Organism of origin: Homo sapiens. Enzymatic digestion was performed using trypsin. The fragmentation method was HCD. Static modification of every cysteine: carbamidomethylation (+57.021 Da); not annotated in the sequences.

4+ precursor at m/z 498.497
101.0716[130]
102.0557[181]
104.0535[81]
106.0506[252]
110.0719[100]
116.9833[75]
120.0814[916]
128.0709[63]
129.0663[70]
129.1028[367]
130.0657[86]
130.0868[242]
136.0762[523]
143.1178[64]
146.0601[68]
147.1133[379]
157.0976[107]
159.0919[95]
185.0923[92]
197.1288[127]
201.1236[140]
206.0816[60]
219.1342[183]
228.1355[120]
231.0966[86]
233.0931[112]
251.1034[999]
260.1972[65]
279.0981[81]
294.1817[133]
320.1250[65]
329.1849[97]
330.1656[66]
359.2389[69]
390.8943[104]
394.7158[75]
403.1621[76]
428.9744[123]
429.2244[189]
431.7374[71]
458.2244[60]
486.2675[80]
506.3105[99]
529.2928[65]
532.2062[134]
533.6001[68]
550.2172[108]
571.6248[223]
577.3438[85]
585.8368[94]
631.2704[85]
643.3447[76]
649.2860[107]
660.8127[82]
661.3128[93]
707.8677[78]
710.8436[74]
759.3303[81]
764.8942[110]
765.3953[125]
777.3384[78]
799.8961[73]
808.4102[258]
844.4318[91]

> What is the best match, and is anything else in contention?
DYPSNEDLHERLEVFK
Assignment confidence: firm, 99%

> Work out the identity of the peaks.
102.0557 -> imm(E); 110.0719 -> imm(H); 120.0814 -> imm(F); 129.1028 -> y1-H2O; 130.0868 -> y1-NH3; 136.0762 -> imm(Y); 147.1133 -> y1; 157.0976 -> PS-CO internal; 185.0923 -> PS internal; 197.1288 -> y3^2+; 251.1034 -> a2; 279.0981 -> b2; 294.1817 -> y2; 390.8943 -> y9^3+; 428.9744 -> y14^4+; 429.2244 -> y14^4+ M+1; 529.2928 -> y8^2+; 571.6248 -> y14^3+; 585.8368 -> y9^2+; 643.3447 -> y10^2+; 707.8677 -> y11^2+; 764.8942 -> y12^2+; 765.3953 -> y12^2+ M+1; 799.8961 -> y13-NH3^2+; 808.4102 -> y13^2+